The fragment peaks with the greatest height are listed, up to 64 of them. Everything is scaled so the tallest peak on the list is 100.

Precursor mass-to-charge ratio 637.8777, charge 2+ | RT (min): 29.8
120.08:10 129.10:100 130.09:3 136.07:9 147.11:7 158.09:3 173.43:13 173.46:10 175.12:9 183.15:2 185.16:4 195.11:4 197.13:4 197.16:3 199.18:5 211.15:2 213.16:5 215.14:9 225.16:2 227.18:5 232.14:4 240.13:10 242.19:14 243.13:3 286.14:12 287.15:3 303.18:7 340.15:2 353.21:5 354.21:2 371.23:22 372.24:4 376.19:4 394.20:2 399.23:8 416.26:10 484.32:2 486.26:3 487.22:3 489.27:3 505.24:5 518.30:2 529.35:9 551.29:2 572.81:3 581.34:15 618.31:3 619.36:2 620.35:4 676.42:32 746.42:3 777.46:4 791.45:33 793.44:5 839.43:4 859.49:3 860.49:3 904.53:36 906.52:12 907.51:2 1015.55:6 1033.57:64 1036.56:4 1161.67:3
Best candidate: IKEIDFIIAGR
Reliability: 99%
Close rivals: none
PTMs: none | Molecular formula: C59H99N15O16 | Monoisotopic mass: 1273.7394 Da | Explained intensity: 55% | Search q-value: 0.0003 | Protein match: Exodeoxyribonuclease 7 large subunit (xseA, Q8REN3) | Residues whose order the peaks leave open: none
Ion assignments: 120.08 Imm-F | 158.09 y1-17 | 175.12 y1 | 199.18 internal II-28 | 215.14 internal EI-28 | 225.16 b2-17 | 227.18 internal II | 232.14 y2 | 242.19 b2 | 243.13 internal EI | 303.18 y3 | 353.21 b3-18 | 371.23 b3 | 376.19 internal IDF | 416.26 y4 | 484.32 b4 | 486.26 internal KEID | 489.27 internal IDFI | 529.35 y5 | 581.34 y10(2+) | 676.42 y6 | 746.42 b6 | 791.45 y7 | 859.49 b7 | 904.53 y8 | 1015.55 y9-18 | 1033.57 y9 | 1161.67 y10

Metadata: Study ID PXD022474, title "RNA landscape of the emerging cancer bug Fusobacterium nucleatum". Sample organism: Fusobacterium nucleatum subsp. nucleatum ATCC 23726. The sample: strain: ATCC 23726. Enzyme: trypsin. Acquired on Orbitrap Fusion with HCD.